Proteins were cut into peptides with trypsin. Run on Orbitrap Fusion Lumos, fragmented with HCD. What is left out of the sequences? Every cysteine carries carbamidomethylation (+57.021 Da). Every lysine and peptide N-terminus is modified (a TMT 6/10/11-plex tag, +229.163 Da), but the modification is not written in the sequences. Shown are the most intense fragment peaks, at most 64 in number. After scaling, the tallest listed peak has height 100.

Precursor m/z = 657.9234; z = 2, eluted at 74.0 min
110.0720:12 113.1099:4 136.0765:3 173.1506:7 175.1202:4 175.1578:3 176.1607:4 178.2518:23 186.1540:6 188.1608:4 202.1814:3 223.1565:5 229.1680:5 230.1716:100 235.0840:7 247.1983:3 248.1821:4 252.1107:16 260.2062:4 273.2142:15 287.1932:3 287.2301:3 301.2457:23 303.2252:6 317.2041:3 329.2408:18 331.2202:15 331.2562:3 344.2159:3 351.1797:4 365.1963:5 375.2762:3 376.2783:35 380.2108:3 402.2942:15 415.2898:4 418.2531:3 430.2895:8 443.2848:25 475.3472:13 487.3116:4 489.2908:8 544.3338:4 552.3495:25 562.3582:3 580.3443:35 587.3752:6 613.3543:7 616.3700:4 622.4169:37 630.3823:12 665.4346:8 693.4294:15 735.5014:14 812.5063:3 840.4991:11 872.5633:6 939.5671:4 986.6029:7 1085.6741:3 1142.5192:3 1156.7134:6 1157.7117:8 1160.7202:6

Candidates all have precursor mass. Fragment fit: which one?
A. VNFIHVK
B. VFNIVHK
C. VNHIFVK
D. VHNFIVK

Final answer: C, VNHIFVK. A count of matched b and y ions gives 8 for A, 4 for B, 12 for C and 8 for D.

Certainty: 0.99
Peak assignments: 376.2783 [y1+], 475.3472 [y2+], 622.4169 [y3+], 735.5014 [y4+], 872.5633 [y5+], 986.6029 [y6+], 329.2408 [b1+], 443.2848 [b2+], 580.3443 [b3+], 693.4294 [b4+], 840.4991 [b5+], 939.5671 [b6+], 301.2457 [a1+], 415.2898 [a2+], 552.3495 [a3+], 665.4346 [a4+], 812.5063 [a5+], 252.1107 [internal NH], 365.1963 [internal NHI], 110.0720 [immonium H], 230.1716 [tag ion]